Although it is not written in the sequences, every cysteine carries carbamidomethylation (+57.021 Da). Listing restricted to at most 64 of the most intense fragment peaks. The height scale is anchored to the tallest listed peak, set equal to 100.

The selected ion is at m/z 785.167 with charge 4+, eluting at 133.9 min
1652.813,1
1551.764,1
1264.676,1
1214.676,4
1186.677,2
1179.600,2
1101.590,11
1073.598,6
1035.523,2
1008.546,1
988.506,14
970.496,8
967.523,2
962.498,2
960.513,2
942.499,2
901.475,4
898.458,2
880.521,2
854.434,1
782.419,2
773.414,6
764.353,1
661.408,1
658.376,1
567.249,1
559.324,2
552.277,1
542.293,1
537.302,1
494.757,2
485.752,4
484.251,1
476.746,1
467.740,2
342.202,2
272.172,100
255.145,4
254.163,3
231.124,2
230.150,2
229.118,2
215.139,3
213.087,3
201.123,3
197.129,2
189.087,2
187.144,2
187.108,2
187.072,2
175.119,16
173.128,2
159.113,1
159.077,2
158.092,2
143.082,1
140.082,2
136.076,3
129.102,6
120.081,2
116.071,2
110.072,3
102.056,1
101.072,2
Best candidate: STTLRVDQSILTGESVSVTKHTEAIPDPR [99%]
Modifications: none
Molecular formula: C133H225N39O48
Monoisotopic mass: 3136.6364 Da
Intensity explained: 83%
Residues whose order the peaks leave open: S1-T2, T3-R5, V6-D7, T12-V18, T19-K20, T22-I25, P26-D27
Marked peaks:
mz,ion
101.072,imm Q
102.056,imm E
110.072,imm H
158.092,y(1)-NH3
159.077,TG internal
159.113,SV-CO internal
173.128,SI-CO internal
175.119,y(1)
187.072,GE internal
187.108,SV internal
187.144,TL-CO internal
189.087,b(2)
197.129,TL-H2O internal
201.123,SI internal
213.087,PD internal
215.139,TL internal
230.150,TK internal
254.163,y(2)-H2O
255.145,y(2)-NH3
272.172,y(2)
484.251,y(4)
485.752,b(9)-H2O^2
494.757,b(9)^2
542.293,b(5)-NH3
559.324,b(5)
773.414,b(7)
898.458,y(8)
901.475,b(8)
960.513,a(9)
962.498,y(18)^2
970.496,b(9)-H2O
988.506,b(9)
1035.523,y(9)
1073.598,a(10)
1101.590,b(10)
1186.677,a(11)
1214.676,b(11)
1264.676,y(11)

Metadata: Sample source (organism): Homo sapiens. Recorded for this sample: material: peripheral blood mononuclear cells; treatment: inflammatory stimulation; extract: cytoplasmic protein fraction; method: Q Exactive, shotgun LC-MS/MS. The enzyme used for digestion was trypsin. Fragmentation = HCD.